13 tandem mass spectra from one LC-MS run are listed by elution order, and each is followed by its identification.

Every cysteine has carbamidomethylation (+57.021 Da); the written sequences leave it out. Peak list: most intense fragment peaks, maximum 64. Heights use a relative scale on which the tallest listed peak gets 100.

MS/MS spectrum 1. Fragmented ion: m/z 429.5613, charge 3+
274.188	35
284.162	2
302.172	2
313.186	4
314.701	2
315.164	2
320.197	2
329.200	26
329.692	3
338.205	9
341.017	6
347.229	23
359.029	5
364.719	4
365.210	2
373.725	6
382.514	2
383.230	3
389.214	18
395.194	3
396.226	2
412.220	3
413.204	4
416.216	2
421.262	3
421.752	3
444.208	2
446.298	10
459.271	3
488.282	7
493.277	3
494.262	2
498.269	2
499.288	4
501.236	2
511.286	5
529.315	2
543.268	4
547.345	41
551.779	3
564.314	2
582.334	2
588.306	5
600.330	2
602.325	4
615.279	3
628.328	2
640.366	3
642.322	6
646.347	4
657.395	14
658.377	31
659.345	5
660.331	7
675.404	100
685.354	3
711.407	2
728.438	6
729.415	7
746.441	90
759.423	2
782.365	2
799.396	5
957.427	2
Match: ALKDAEGNVDVR
ID confidence: 0.99
Runners-up: none close
Bonds covered: 7 of 11
Measured neutral mass: 1285.662 Da
Peak annotations:
  274.188 y2
  389.214 y3
  488.282 y4
  642.322 y6-NH3
  659.345 y6
  799.396 b8
  602.325 y5
  499.288 b5
  543.268 y10-NH3²⁺
  551.779 y10²⁺
  685.354 b7
  957.427 y9-NH3
  782.365 b8-NH3
  628.328 b6
Likely interfering peptide: LAQTVTVK (2+), giving b3 313.186, y3 347.229, y4 446.298, y5 547.345, y6 675.404, y7 746.441

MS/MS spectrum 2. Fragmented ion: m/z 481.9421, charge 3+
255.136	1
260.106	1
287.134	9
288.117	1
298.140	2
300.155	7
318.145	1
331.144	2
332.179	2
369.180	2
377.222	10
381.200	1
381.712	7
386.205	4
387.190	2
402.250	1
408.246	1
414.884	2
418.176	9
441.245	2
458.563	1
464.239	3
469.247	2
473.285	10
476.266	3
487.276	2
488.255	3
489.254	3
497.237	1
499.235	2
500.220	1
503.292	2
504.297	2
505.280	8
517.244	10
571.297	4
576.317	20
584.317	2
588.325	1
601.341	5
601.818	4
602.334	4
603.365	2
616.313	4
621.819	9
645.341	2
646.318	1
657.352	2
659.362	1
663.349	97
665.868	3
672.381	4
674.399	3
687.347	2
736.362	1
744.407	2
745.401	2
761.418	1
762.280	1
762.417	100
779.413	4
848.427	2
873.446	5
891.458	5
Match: LKKELCAQAQVR
ID confidence: 0.90
Runners-up: none close
Bonds covered: 6 of 11
Measured neutral mass: 1442.804 Da
Peak annotations:
  473.285 y4
  601.341 y5
  672.381 y6
  601.818 y10²⁺
  665.868 y11²⁺
  476.266 precursor-NH3³⁺
  584.317 y5-NH3
  657.352 y11-NH3²⁺
  402.250 y3
Likely interfering peptide: AEVSAQMVK (2+), giving b3 300.155, y3 377.222, b4 387.190, y4 505.280, y5 576.317, y6 663.349, y7 762.417, y8 891.458

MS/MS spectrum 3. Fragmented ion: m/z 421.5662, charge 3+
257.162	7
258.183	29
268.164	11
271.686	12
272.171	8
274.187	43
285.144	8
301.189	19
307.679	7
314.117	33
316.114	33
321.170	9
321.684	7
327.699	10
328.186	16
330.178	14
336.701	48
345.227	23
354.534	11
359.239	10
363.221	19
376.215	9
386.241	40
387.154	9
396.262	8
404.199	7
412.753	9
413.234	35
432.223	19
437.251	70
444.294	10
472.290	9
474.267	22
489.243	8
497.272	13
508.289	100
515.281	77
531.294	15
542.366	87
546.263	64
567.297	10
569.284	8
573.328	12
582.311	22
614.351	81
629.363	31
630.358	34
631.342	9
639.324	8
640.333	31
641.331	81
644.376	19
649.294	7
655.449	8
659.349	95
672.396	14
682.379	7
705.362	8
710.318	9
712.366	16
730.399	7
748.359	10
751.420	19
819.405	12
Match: VYRAEEAVVAR
ID confidence: 0.90
Runners-up: none close
Bonds covered: 5 of 10
Measured neutral mass: 1261.677 Da
Peak annotations:
  345.227 y3
  582.311 y10²⁺
  644.376 y6
  819.405 b7
  444.294 y4
  748.359 b6

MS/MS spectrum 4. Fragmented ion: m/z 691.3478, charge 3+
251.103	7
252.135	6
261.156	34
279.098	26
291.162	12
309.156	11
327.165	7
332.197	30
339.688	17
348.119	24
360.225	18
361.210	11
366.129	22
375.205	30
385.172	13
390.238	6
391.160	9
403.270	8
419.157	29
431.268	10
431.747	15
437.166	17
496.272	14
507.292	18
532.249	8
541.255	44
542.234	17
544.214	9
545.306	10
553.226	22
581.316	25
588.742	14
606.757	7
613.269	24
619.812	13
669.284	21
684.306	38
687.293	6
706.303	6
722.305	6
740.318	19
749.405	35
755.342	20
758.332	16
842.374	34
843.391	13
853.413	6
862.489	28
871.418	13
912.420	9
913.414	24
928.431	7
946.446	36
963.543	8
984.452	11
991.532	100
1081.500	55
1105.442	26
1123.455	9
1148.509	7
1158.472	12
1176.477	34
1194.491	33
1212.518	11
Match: VRNPNPALEPAASAAANQGSH
ID confidence: 0.99
Runners-up: none close
Bonds covered: 12 of 20
Measured neutral mass: 2071.022 Da
Peak annotations:
  991.532 b9
  1081.500 y12
  541.255 y12²⁺
  684.306 y7
  749.405 b7
  842.374 y9
  375.205 b7²⁺
  862.489 b8
  581.316 b5
  613.269 y6
  913.414 y10
  755.342 y8
  339.688 b6²⁺
  542.234 y5
  431.747 b8²⁺
  496.272 b9²⁺
  843.391 y18-NH3²⁺
  291.162 b5²⁺
  309.156 PNP internal
  984.452 y11
  532.249 y12-H2O²⁺
  963.543 a9
  327.165 PAAS internal

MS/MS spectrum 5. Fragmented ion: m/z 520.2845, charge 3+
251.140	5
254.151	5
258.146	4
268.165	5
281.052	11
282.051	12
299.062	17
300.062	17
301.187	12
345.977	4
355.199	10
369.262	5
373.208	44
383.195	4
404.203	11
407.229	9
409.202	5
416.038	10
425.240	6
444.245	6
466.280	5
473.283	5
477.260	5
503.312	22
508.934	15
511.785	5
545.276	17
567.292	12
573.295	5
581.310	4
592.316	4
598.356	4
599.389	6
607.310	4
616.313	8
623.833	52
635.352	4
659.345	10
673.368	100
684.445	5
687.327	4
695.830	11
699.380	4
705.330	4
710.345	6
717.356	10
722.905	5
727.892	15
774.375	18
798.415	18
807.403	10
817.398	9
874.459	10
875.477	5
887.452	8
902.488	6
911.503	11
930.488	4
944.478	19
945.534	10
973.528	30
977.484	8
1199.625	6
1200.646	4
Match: NVVIRPLCYAPEK
ID confidence: 0.99
Runners-up: none close
Bonds covered: 8 of 12
Measured neutral mass: 1557.832 Da
Peak annotations:
  673.368 y11²⁺
  623.833 y10²⁺
  373.208 y3
  567.292 y9²⁺
  355.199 y3-H2O
  977.484 y8
  444.245 y4
  369.262 VIR internal
  722.905 y12²⁺
  258.146 y2-H2O
  607.310 y5

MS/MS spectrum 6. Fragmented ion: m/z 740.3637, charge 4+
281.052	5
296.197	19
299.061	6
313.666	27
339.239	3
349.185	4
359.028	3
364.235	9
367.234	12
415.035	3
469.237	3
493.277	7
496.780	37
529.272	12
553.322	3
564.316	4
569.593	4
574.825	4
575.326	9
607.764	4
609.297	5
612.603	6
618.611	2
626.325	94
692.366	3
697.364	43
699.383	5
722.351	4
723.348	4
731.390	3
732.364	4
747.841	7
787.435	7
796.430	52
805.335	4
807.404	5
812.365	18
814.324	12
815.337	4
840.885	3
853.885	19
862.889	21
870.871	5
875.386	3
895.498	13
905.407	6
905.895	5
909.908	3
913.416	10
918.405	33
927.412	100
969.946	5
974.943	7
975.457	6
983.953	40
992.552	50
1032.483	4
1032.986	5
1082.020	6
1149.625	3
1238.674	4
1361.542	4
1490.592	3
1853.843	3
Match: LLHEAQDEGRDTEETEIPVVAPPQER
ID confidence: 0.99
Runners-up: none close
Bonds covered: 15 of 25
Measured neutral mass: 2957.426 Da
Peak annotations:
  927.412 b16²⁺
  626.325 y5
  796.430 y7
  992.552 y9
  697.364 y6
  983.953 b17²⁺
  496.780 y9²⁺
  918.405 b16-H2O²⁺
  313.666 y5²⁺
  862.889 b15²⁺
  296.197 PVV internal
  853.885 b15-H2O²⁺
  812.365 b14²⁺
  895.498 y8
  529.272 y4
  367.234 PVVA internal
  364.235 b3
  747.841 b13²⁺
  974.943 b17-H2O²⁺
  493.277 b4
  975.457 b9-H2O
  1082.020 b19²⁺
  1032.986 b18²⁺ isotope
  609.297 y5-NH3
  807.404 b7
  564.316 b5
  349.185 y6²⁺
  1032.483 b18²⁺
  692.366 b6
  553.322 y10²⁺
  618.611 b16³⁺

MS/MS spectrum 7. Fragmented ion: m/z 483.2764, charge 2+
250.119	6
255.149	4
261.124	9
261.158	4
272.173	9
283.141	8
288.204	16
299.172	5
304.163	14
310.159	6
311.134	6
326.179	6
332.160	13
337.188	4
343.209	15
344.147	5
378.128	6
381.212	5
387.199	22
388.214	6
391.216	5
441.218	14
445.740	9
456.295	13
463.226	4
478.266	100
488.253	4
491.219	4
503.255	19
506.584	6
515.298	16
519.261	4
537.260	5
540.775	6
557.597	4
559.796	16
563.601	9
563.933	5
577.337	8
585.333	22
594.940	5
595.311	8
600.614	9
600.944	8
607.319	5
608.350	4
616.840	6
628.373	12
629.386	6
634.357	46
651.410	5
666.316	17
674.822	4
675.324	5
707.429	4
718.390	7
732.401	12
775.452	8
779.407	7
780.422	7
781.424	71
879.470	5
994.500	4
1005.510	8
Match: ALFGVPYAK
ID confidence: 0.99
Runners-up: none close
Bonds covered: 5 of 8
Measured neutral mass: 964.538 Da
Peak annotations:
  478.266 y4
  781.424 y7
  634.357 y6
  585.333 b6
  304.163 FGV internal
  332.160 PYA internal
  577.337 y5
  381.212 y3
  391.216 y7²⁺
Likely interfering peptide: LKGSGQFFELPAR (3+), giving y3 343.209, y4 456.295, b7 718.390, y6 732.401, y7 879.470, b9 994.500

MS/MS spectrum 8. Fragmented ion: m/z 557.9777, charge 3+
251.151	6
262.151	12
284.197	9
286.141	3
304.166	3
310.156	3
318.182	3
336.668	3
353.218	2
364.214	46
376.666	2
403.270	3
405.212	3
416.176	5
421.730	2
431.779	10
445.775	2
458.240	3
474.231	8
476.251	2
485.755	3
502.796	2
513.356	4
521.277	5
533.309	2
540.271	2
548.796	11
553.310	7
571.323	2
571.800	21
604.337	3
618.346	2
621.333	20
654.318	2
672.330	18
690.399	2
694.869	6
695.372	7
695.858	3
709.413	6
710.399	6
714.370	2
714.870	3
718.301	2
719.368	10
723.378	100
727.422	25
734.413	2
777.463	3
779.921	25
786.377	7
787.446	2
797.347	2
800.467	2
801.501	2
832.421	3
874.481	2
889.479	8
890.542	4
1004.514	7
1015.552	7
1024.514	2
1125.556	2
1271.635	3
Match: ILGFVTAQDPALRDR
ID confidence: 0.99
Runners-up: none close
Bonds covered: 9 of 14
Measured neutral mass: 1670.911 Da
Peak annotations:
  723.378 y13²⁺
  364.214 y6²⁺
  779.921 y14²⁺
  727.422 y6
  571.800 y10²⁺
  621.333 y11²⁺
  284.197 b3
  695.372 y12²⁺ isotope
  553.310 PALRD internal
  694.869 y12²⁺
  710.399 y6-NH3
  709.413 y6-H2O
  521.277 y9²⁺
  416.176 TAQD internal
  714.870 y13-NH3²⁺
  318.182 LGF internal
  405.212 GFVT internal
  304.166 GFV internal
  485.755 y8²⁺
  1125.556 y10-NH3
  421.730 y7²⁺
  1024.514 y9-NH3
  714.370 y13-H2O²⁺

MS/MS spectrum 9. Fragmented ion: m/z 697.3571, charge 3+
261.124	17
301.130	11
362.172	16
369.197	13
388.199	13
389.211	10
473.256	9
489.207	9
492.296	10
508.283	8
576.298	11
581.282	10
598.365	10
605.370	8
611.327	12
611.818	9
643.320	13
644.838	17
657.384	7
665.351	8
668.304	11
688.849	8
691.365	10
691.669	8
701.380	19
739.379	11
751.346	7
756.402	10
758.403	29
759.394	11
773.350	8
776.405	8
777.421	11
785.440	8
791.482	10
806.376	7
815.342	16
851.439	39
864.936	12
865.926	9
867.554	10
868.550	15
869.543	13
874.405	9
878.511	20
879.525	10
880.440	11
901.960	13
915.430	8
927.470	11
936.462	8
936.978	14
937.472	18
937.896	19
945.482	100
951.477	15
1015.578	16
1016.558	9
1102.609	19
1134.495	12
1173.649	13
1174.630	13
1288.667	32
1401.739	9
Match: TVSTWNIDASHSSVLFVAR
ID confidence: 0.99
Runners-up: none close
Bonds covered: 13 of 18
Measured neutral mass: 2089.049 Da
Peak annotations:
  945.482 y17²⁺
  851.439 y15²⁺
  1288.667 y12
  758.403 y14²⁺
  878.511 y8
  1102.609 y10
  701.380 y13²⁺
  937.472 y17-NH3²⁺ isotope
  644.838 y12²⁺
  1015.578 y9
  936.978 y17-NH3²⁺
  901.960 y16²⁺
  1173.649 y11
  301.130 WN internal
  791.482 y7
  691.365 precursor-H2O³⁺
  492.296 y4
  489.207 STWN internal
  1401.739 y13
  936.462 y17-H2O²⁺
  508.283 y9²⁺
  605.370 y5

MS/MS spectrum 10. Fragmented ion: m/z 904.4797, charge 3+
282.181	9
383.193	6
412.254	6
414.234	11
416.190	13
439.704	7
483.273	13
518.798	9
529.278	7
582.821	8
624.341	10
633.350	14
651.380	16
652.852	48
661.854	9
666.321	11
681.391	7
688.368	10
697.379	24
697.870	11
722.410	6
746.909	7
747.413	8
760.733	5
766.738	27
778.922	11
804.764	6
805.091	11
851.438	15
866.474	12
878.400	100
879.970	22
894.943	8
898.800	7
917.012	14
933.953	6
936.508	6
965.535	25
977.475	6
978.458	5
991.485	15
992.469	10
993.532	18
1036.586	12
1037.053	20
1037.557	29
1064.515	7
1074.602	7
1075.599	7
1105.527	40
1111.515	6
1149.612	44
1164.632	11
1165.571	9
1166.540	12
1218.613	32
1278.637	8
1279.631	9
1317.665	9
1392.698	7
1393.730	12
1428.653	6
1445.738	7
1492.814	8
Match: LSVNPQSGGLPGVLATRPGDFGLTETK
ID confidence: 0.90
Runners-up: none close
Bonds covered: 7 of 26
Measured neutral mass: 2710.417 Da
Peak annotations:
  1149.612 y23²⁺
  1037.557 y21²⁺ isotope
  879.970 y17²⁺
  1037.053 y21²⁺
  993.532 y20²⁺
  414.234 b4
  282.181 b3-H2O
  1064.515 y10
  1392.698 y13
  898.800 precursor-NH3³⁺
  936.508 y18²⁺
Likely interfering peptide: LPVGSGVAGQVAQTGAVINIPDAYADAR (3+), giving y6 666.321, b8 681.391, b10 866.474, y8 878.400, b11 965.535, y9 991.485, y10 1105.527, b13 1164.632, y11 1218.613, b16 1393.730, y14 1445.738, b17 1492.814

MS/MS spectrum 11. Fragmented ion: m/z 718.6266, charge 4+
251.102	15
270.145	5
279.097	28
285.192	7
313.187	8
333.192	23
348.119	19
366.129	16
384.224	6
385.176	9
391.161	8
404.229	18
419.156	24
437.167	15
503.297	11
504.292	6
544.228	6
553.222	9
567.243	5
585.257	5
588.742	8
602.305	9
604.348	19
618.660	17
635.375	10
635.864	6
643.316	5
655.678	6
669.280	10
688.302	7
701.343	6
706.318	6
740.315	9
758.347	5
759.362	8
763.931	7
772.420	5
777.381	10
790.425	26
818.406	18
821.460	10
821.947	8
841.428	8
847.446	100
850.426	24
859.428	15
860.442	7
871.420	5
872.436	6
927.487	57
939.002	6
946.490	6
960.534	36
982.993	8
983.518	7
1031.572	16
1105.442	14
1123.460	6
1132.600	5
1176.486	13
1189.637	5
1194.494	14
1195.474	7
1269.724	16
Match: AAAVAYETLQPDDGSLPLLKPMSEVAGK
ID confidence: 0.90
Runners-up: none close
Bonds covered: 7 of 27
Measured neutral mass: 2870.477 Da
Peak annotations:
  927.487 y18²⁺
  818.406 y8
  618.660 y18³⁺
  1269.724 y12
  777.381 b8
  313.187 b4
  759.362 b8-H2O
  763.931 y15²⁺
  285.192 a4
  384.224 b5
Likely interfering peptide: YDSAPATDGSGTALGWTVAWK (3+), giving b2 279.097, y2 333.192, b3 366.129, y3 404.229, b4 437.167, y4 503.297, y5 604.348, y6 790.425, y7 847.446, y8 960.534, y9 1031.572, b12 1123.460, y11 1189.637, b13 1194.494

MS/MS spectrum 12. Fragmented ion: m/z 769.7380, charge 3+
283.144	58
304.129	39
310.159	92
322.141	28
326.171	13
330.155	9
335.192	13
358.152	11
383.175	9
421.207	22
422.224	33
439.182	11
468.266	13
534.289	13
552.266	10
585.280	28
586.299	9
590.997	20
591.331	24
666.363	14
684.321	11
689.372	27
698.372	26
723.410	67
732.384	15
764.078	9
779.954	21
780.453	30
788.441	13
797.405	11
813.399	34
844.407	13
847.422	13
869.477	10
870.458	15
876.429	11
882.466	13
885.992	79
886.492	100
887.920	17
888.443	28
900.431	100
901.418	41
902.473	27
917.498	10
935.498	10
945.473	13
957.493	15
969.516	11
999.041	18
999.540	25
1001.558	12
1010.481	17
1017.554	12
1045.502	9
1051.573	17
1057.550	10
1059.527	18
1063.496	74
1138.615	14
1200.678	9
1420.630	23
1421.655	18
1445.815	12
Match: YFPEPDLPPLHVSAEAIAAAAK
ID confidence: 0.90
Runners-up: none close
Bonds covered: 6 of 21
Measured neutral mass: 2306.192 Da
Peak annotations:
  886.492 y18²⁺ isotope
  885.992 y18²⁺
  723.410 y15²⁺
  283.144 a2
  780.453 y16²⁺ isotope
  999.540 y20²⁺ isotope
  779.954 y16²⁺
  999.041 y20²⁺
  666.363 y20³⁺
  1138.615 y12
  1001.558 y11
  1445.815 y15

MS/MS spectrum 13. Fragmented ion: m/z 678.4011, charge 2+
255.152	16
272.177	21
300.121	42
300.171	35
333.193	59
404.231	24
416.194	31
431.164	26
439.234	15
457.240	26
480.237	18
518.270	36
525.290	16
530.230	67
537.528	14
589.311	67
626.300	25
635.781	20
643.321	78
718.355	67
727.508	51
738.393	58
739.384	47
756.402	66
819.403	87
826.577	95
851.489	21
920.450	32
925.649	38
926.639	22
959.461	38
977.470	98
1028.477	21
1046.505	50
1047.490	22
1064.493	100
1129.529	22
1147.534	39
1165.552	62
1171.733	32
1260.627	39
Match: SPDMVVGLLAILK
ID confidence: 0.90
Runners-up: none close
Bonds covered: 5 of 12
Measured neutral mass: 1354.788 Da
Peak annotations:
  826.577 y8
  530.230 b5
  727.508 y7
  300.121 b3
  925.649 y9
  1171.733 y11
  431.164 b4
Likely interfering peptide: INTQWLLTSGTTEANAWK (3+), giving y2 333.193, y3 404.231, b4 457.240, y5 589.311, b5 643.321, y6 718.355, b6 756.402, y7 819.403, y8 920.450, y9 977.470, y11 1165.552

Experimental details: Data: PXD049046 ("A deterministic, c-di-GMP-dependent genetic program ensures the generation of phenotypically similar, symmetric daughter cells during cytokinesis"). Sample from Myxococcus xanthus. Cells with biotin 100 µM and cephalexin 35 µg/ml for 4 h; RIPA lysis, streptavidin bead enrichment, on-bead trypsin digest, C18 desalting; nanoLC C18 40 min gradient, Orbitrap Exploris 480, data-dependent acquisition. Recorded for this sample: material: cells; treatment: biotin 100 µM and cephalexin 35 µg/ml; time: 4 h; medium: 1% CTT liquid medium; extract: streptavidin enrichment of biotinylated proteins, on-bead tryptic digest. Digestion: trypsin. These are HCD spectra acquired on Orbitrap Exploris 480.